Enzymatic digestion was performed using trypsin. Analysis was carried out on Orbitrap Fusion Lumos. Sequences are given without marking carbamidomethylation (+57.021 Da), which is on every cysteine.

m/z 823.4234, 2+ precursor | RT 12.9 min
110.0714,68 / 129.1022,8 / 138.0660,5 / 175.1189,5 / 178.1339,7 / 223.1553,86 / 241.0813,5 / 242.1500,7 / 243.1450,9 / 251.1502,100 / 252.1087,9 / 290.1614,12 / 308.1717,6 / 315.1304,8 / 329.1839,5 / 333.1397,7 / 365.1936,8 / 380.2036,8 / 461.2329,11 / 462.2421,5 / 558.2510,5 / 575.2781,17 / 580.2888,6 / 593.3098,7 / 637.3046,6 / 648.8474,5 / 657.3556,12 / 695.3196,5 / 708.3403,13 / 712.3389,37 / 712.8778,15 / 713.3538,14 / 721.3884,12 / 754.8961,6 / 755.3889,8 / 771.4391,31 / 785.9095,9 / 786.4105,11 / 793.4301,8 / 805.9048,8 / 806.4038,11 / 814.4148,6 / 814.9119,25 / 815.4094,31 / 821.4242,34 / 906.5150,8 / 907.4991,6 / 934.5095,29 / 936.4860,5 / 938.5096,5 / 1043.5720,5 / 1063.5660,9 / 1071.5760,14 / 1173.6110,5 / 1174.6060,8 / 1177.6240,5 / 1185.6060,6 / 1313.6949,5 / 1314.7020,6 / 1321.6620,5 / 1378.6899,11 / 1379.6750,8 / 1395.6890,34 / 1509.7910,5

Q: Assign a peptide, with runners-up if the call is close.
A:
  HLGGSQQLLHNKQEG - 0.99

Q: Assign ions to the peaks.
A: y3 +QEG = 333.1397; y4 +K = 461.2329; y5 +N = 575.2781; y6 +H = 712.3389; y8 +LL = 938.5096; y13 = 1395.6890; y14 2+ +L = 754.8961; b2 +HL = 251.1502; b3 +G = 308.1717; b4 +G = 365.1936; b6 +SQ = 580.2888; b7 +Q = 708.3403; b8 +L = 821.4242; b9 +L = 934.5095; b10 +H = 1071.5760; b11 +N = 1185.6060; b11 2+ = 593.3098; b12 +K = 1313.6949; b12 2+ = 657.3556; b13 2+ +Q = 721.3884; b14 2+ +E = 785.9095; y3-H2O = 315.1304; y5-NH3 = 558.2510; y6-NH3 = 695.3196; y12-NH3 = 1321.6620; y13-NH3 = 1378.6899; b3-H2O = 290.1614; b12-NH3 2+ = 648.8474; b13-NH3 2+ = 712.8778; a2 = 223.1553; a8 = 793.4301; a9 = 906.5150; a10 = 1043.5720; prec-H2O 2+ = 814.4148; prec-NH3 2+ = 814.9119; internal-QL = 242.1500; internal-NK = 243.1450; internal-HN = 252.1087; internal-HNK = 380.2036; Imm-H = 110.0714; b14 2+ isotope = 786.4105; prec-NH3 2+ isotope = 815.4094; b12 isotope = 1314.7020

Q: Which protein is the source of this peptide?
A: Semenogelin-1 (SEMG1, P04279), residues 99 to 113.